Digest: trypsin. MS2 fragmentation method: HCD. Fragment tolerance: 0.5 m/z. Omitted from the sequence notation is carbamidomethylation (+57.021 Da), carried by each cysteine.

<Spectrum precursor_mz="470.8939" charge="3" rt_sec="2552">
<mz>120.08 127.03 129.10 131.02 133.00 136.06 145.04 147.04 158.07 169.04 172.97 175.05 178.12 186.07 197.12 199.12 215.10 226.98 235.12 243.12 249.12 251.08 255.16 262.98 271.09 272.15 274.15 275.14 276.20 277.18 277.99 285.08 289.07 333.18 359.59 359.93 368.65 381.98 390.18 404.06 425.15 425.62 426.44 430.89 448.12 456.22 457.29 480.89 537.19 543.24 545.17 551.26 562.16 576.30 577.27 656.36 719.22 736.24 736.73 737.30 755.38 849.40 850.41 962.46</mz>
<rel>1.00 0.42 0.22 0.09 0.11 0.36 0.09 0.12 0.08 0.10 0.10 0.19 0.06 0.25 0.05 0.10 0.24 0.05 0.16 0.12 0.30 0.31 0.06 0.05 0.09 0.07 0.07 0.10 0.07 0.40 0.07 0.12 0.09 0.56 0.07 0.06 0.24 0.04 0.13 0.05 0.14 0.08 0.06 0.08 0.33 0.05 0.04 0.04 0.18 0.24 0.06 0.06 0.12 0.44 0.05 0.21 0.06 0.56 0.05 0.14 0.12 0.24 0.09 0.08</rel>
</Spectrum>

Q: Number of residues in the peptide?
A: 12 residues long.

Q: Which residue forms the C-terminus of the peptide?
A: Arginine, symbol R.

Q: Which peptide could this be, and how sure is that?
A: GDFELLCKDGTR
Probability correct: 99%

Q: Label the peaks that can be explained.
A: 120.08 (F immonium), 145.04 (a2), 158.07 (y1-NH3), 172.97 (b2), 175.05 (y1), 333.18 (y3), 359.59 (y6-H2O^2), 368.65 (y6^2), 425.15 (y7^2), 448.12 (y4), 537.19 (y9-H2O^2), 562.16 (b5), 576.30 (y5), 577.27 (y5+i), 736.24 (y6), 849.40 (y7), 850.41 (y7+i), 962.46 (y8)

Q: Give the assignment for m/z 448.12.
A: m/z: 448.12 | Ion: y4 | Description: the last 4 residues (DGTR), charge 1+

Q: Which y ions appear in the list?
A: y1, y3, y4, y5, y6, y7 and y8.

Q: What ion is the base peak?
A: At m/z 120.08 the ion is F immonium, which denotes the immonium ion of phenylalanine.